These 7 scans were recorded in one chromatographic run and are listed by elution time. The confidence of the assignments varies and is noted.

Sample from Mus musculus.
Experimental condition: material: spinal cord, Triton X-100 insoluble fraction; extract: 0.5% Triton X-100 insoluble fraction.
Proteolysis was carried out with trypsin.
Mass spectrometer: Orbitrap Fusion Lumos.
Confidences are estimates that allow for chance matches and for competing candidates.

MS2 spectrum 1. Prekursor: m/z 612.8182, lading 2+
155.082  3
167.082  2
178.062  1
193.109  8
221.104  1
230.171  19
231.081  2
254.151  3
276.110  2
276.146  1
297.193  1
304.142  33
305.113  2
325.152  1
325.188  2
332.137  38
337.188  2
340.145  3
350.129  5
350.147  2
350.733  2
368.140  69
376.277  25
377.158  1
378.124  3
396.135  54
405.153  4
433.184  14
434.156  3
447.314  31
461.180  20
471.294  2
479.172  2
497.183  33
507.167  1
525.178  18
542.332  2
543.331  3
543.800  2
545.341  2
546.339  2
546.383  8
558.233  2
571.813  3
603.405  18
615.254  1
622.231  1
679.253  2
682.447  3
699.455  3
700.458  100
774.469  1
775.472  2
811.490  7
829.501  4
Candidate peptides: unknown

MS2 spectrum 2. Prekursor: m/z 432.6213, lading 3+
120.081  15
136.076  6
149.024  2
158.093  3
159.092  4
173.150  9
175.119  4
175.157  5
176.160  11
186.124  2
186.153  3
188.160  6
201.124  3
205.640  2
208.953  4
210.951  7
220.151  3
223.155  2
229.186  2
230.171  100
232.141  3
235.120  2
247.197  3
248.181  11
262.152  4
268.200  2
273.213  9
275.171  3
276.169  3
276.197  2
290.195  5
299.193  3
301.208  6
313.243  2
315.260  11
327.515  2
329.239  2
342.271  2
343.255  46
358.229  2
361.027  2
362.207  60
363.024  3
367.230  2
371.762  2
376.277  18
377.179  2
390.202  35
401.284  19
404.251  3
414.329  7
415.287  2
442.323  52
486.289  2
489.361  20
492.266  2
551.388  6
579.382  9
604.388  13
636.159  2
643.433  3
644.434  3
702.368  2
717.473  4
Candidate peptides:
1. [TMT6plex]-IVHLDLK[TMT6plex]: 0.75
2. [TMT6plex]-LVHLDLK[TMT6plex]: 0.05
Annotation (top candidate): {"y_1": 376.277, "y_2": 489.361, "y_3": 604.388, "y_4": 717.473, "b_1": 343.255, "b_2": 442.323, "b_3": 579.382, "b_3 2+": 290.195, "b_5 2+": 404.251, "a_1": 315.260, "a_2": 414.329, "a_3": 551.388, "whole tag": 230.171}

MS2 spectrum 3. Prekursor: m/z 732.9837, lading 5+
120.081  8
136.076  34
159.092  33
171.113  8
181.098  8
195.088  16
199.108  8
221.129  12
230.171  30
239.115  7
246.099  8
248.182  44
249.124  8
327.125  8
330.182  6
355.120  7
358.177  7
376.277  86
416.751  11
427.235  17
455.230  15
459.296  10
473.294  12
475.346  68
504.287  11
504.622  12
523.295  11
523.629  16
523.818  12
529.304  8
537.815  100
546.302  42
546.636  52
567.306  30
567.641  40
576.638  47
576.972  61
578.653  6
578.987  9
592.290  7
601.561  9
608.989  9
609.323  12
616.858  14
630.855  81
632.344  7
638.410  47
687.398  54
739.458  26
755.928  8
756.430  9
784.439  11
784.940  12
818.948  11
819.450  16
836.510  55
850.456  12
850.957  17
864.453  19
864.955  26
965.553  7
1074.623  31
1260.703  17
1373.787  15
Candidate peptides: unidentified

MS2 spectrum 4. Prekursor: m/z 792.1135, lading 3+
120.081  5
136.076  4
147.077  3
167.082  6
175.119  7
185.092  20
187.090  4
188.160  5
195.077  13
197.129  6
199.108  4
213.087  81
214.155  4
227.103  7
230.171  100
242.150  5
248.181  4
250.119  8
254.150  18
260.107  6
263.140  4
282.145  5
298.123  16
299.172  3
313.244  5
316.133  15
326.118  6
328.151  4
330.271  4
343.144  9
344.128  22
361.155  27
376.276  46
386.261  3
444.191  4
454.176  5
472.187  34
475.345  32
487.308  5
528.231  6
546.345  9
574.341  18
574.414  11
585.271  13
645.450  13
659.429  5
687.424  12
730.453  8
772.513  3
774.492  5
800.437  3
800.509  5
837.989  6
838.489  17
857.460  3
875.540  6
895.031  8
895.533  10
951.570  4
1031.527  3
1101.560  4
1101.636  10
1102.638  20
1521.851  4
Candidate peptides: unidentified

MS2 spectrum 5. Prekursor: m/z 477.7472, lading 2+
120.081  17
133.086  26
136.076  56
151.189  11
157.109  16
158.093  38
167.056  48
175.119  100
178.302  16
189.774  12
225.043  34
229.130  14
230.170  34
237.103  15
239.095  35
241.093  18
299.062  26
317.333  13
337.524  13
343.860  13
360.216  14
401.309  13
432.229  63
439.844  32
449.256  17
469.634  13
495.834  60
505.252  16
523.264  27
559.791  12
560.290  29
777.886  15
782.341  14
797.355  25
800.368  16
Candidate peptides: none found

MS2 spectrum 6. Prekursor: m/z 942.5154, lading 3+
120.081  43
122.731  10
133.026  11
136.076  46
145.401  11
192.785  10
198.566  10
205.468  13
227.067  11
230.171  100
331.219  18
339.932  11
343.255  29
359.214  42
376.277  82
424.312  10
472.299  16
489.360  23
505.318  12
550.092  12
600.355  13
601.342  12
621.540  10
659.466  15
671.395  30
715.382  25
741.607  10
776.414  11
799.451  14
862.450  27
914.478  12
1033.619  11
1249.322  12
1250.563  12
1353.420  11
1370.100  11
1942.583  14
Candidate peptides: no reliable match

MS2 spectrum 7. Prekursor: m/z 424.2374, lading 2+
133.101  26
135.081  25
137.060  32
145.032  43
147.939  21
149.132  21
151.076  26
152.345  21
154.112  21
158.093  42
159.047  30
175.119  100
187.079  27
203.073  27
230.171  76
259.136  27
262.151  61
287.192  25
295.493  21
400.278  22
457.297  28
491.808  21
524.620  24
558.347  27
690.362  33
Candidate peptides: unknown